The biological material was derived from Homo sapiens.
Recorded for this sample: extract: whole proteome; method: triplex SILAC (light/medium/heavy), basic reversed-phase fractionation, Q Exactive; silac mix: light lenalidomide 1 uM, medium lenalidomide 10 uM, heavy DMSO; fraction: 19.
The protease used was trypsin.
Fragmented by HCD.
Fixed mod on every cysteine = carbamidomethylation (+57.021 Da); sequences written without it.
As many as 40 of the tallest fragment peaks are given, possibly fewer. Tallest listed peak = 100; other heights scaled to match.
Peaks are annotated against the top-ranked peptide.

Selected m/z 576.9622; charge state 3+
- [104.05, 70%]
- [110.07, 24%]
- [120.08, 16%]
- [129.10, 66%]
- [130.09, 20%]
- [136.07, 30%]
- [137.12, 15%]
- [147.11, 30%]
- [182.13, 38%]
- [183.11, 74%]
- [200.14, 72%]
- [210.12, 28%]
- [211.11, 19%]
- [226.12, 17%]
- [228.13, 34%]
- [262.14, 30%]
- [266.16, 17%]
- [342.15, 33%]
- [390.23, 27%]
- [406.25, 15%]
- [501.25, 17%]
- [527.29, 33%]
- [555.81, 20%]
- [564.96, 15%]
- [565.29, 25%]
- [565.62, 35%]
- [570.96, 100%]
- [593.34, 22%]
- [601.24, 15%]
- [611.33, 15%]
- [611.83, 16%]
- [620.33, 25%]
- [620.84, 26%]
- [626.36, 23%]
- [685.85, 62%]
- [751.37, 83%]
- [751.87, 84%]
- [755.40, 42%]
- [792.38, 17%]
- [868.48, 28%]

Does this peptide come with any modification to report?
No, none.

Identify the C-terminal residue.
K (lysine).

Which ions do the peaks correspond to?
{"y1 +K": 147.11, "y2 +D": 262.14, "y3 +K": 390.23, "y4 +H": 527.29, "y5 +V": 626.36, "y6 +E": 755.40, "y7 +L": 868.48, "y9^2 +NK": 555.81, "y10^2 +E": 620.33, "y11^2 +M": 685.85, "y12^2 +M": 751.37, "y12^3": 501.25, "b2 +QV": 228.13, "y1-H2O": 129.10, "y1-NH3": 130.09, "y10-H2O^2": 611.33, "b2-H2O": 210.12, "b2-NH3": 211.11, "b3-NH3": 342.15, "b5-H2O": 601.24, "a2": 200.14, "parent-H2O^3": 570.96, "int. HK": 266.16, "imm. M": 104.05, "imm. H": 110.07, "y10-H2O^2 isotope": 611.83, "y10^2 isotope": 620.84, "y12^2 isotope": 751.87}

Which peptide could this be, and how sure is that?
QVMMENKLEVHKDK
Match confidence: near certain